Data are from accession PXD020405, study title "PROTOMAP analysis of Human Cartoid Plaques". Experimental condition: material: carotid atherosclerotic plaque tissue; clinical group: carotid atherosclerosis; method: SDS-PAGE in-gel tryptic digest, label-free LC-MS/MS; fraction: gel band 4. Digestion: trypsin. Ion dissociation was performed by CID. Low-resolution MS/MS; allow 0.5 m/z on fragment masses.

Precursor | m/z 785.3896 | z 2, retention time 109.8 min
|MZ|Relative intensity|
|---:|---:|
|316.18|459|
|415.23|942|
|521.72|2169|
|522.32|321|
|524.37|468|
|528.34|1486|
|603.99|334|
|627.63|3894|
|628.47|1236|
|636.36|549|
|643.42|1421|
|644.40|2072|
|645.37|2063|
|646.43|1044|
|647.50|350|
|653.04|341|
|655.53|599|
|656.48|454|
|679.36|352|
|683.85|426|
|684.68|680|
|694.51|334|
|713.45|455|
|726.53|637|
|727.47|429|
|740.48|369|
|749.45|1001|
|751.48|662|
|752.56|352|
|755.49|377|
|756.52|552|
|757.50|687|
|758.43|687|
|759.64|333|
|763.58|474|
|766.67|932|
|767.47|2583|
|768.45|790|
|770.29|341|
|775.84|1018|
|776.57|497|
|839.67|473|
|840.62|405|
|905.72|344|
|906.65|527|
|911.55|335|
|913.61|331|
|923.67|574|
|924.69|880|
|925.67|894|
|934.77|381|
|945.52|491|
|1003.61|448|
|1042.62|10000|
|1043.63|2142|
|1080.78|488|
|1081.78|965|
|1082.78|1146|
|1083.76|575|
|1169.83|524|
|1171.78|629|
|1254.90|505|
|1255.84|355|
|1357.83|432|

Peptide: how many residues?
Its length is 13 residues.

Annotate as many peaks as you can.
636.36	y4
749.45	y5
945.52	y7
1042.62	y8
1171.78	y9
1357.83	y11
679.36	y11++
528.34	b5
934.77	b9
694.51	a7
906.65	a9
776.57	prec-H2O++
1043.63	y8 iso1

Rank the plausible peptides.
VIDAEPPVIDWC[Carbamidomethyl]R, near certain, 99%

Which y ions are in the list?
y4, y5, y7, y8, y9 and y11.

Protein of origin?
Sushi, von Willebrand factor type A, EGF and pentraxin domain-containing protein 1 (SVEP1, Q4LDE5), residues 642 to 654.

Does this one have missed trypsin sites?
Missed cleavages: none.